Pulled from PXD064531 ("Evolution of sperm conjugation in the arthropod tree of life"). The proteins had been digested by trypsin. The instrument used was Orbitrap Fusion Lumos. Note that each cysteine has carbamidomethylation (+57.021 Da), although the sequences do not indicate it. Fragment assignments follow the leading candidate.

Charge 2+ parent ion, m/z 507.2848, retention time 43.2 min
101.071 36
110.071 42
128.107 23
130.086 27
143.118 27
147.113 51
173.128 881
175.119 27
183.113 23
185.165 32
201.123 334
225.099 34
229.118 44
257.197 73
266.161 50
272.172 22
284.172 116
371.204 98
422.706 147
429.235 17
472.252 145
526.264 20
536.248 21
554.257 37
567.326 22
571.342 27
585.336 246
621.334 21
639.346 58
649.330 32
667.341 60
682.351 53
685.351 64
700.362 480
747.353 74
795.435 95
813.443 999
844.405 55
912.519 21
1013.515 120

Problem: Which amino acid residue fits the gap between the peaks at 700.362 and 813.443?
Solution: With a residue mass of 113.084, leucine or isoleucine (L/I) matches the gap of 113.081.

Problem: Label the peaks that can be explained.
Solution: 147.113 = y1, 284.172 = y2, 371.204 = y3, 472.252 = y4, 585.336 = y5, 700.362 = y6, 813.443 = y7, 912.519 = y8, 201.123 = b2, 429.235 = b4, 130.086 = y1-NH3, 266.161 = y2-H2O, 567.326 = y5-H2O, 682.351 = y6-H2O, 795.435 = y7-H2O, 183.113 = b2-H2O, 173.128 = a2, 225.099 = internal-SH, 229.118 = internal-ID, 110.071 = immonium H

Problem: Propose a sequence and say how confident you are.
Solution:
  TVIDITSHK (0.99)

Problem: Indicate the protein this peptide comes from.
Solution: Myosin tail domain-containing protein (g.30972, A0A1B6EZW6, Cuerna arida), residues 120 to 128; it is shared, with other genes numbering 1.